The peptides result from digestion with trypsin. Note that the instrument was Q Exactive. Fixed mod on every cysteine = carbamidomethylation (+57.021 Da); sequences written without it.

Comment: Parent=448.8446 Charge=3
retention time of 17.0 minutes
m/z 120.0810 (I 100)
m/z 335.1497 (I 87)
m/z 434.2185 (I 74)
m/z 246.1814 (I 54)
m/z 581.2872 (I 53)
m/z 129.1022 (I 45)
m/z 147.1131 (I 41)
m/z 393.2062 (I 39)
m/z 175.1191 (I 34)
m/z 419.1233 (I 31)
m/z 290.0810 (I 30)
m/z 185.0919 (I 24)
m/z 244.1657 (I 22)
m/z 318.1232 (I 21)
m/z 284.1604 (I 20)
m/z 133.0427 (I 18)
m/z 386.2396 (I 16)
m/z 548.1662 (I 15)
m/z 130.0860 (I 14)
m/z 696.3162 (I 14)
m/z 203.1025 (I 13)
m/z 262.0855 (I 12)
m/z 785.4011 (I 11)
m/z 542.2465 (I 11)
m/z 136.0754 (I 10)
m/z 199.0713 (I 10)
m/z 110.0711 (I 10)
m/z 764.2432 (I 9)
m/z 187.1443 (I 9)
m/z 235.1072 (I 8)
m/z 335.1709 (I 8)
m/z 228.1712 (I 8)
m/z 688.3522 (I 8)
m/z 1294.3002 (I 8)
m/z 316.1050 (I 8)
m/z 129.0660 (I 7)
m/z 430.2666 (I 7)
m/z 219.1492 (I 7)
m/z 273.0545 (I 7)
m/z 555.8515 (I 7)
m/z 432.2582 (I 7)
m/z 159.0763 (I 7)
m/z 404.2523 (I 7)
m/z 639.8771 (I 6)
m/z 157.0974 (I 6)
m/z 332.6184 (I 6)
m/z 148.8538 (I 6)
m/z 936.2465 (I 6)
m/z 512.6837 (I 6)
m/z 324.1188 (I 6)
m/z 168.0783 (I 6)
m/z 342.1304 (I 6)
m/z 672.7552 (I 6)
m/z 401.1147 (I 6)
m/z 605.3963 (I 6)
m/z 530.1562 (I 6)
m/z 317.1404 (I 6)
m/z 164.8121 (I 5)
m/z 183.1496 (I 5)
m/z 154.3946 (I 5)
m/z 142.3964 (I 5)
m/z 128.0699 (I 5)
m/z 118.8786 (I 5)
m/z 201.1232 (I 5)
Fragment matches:
175.1191 y1+ +R
335.1497 y2+ +C
168.0783 y2++
434.2185 y3+ +V
581.2872 y4+ +F
696.3162 y5+ +D
290.0810 b2+ +CE
419.1233 b3+ +E
548.1662 b4+ +E
764.2432 b6+ +TD
317.1404 y2-H2O+
318.1232 y2-NH3+
401.1147 b3-H2O+
530.1562 b4-H2O+
133.0427 a1+
262.0855 a2+
120.0810 imm F
Sequences that fit:
1) CEEETDFVCR | 99%
Modifications: only the fixed ones | Monoisotopic mass: 1343.5122 Da | Precursor mass error: -0.2 ppm | Backbone bonds with an ion: 8 of 9 | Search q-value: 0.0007